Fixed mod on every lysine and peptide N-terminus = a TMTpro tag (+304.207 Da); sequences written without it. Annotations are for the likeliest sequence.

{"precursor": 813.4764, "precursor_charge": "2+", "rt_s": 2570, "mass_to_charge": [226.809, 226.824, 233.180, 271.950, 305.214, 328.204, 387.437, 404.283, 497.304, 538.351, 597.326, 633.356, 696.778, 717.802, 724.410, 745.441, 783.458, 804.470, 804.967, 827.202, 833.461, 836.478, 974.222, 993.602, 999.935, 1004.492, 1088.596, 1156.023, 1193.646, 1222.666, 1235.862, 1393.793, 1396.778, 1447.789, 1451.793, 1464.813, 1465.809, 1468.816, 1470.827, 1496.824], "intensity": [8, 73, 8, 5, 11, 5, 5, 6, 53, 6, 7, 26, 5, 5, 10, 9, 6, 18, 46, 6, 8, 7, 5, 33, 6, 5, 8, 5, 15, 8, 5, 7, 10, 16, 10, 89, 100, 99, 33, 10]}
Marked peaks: 497.304 = y6(2+), 804.967 = precursor-NH3(2+), 993.602 = y6, 633.356 = b3, 804.470 = precursor-H2O(2+), 305.214 = tag ion, 724.410 = y4, 1222.666 = y8, 1088.596 = b7, 404.283 = b1, 538.351 = y2
Leading candidate: VNDLRGESK
Chance of being right: 0.85
Other contenders: none of these [0.15]
Calculated mass: 1624.9394 Da
Mass error: -0.7 ppm
Intensity explained: 28%
Bonds covered: 4 of 8
Residues the ladder does not order: N2-D3, L4-R5, G6-E7, S8-K9

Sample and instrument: The proteins underwent trypsin digestion. Measured on Orbitrap Fusion Lumos.